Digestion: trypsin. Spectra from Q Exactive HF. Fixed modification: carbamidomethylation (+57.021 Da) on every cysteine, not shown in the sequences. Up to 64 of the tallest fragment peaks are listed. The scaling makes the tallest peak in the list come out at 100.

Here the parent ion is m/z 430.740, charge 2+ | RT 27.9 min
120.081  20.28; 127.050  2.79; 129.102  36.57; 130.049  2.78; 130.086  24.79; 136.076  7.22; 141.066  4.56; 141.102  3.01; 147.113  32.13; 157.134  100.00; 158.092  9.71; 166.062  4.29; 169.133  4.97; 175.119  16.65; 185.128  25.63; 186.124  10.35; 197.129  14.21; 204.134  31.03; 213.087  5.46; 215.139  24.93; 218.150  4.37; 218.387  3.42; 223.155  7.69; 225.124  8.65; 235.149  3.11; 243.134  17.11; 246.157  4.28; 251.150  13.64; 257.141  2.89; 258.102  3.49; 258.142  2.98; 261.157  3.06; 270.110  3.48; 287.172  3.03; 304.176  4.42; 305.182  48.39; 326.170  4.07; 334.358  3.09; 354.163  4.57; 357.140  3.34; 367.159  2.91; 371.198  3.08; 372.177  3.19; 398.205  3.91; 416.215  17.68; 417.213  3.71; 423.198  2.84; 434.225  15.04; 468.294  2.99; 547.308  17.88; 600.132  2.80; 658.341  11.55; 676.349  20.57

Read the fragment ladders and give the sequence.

Neutral mass 859.465 Da (precursor m/z 430.740, 2+).

y ladder as read from the C-terminus, with water plus a proton (19.018) as the base:
y1 147.113: +128.095 = K
y2 204.134: +57.021 = G
y3 305.182: +101.048 = T
y4 434.225: +129.043 = E
y5 547.308: +113.083 = L/I
y6 676.349: +129.041 = E
Last y ion to whole peptide (MH+): 184.12 = a gap that may be A + L/I (this step gives no order)

Together the steps give (184.12 Da)ELETGK, with each open stretch written as its mass. I and L are not distinguished.

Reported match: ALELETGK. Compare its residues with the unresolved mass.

AL accounts for the 184.12 gap (calc. 184.121).
Whole peptide: calculated 859.465 Da, measured 859.465.

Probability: 99%
Peak annotations:
* 147.11 = y1+
* 204.13 = y2+
* 305.18 = y3+
* 434.23 = y4+
* 547.31 = y5+
* 676.35 = y6+
* 185.13 = b2+
* 129.10 = y1-H2O+
* 130.09 = y1-NH3+
* 186.12 = y2-H2O+
* 287.17 = y3-H2O+
* 416.22 = y4-H2O+
* 658.34 = y6-H2O+
* 157.13 = a2+
* 215.14 = internal LE-CO
* 225.12 = internal LE-H2O
* 243.13 = internal LE
* 354.16 = internal ELE-H2O
* 372.18 = internal ELE